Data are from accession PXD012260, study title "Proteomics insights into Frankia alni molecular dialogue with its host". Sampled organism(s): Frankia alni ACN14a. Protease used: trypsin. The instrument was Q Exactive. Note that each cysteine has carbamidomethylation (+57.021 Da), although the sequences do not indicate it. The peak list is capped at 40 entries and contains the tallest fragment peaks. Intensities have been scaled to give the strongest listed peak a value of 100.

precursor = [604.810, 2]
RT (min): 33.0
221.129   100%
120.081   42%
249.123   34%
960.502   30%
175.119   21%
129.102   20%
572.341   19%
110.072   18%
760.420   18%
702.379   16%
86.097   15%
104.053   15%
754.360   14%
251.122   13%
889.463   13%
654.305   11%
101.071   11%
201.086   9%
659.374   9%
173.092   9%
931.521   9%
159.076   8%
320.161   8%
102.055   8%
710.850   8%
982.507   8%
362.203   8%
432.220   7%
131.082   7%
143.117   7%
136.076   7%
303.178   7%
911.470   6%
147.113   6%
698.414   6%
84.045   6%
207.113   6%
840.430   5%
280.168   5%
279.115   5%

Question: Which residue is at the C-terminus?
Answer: K, that is, lysine.

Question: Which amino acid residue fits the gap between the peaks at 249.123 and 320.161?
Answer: The step is 71.038; alanine (A) has residue mass 71.037 and matches it.

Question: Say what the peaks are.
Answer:
y1+ +K: 147.113
y4+ +SGA: 362.203
y6+ +PL: 572.341
y7+ +S: 659.374
y8+ +T: 760.420
y9+ +E: 889.463
y10+ +A: 960.502
b2+ +TF: 249.123
b3+ +A: 320.161
y1-H2O+: 129.102
a2+: 221.129
internal-AE-CO: 173.092
internal-AE: 201.086
immonium E-H2O: 84.045
immonium L/I: 86.097
immonium E: 102.055
immonium F: 120.081

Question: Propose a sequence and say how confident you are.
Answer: TFAETSPLSGAK (confident, 99%)

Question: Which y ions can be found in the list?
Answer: y1, y4, y6, y7, y8, y9 and y10.

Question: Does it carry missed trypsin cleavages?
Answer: None.

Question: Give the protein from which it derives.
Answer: non-specific serine/threonine protein kinase (FRAAL0753, Q0RSN5), residues 572 to 583.

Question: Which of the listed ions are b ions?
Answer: b2 and b3.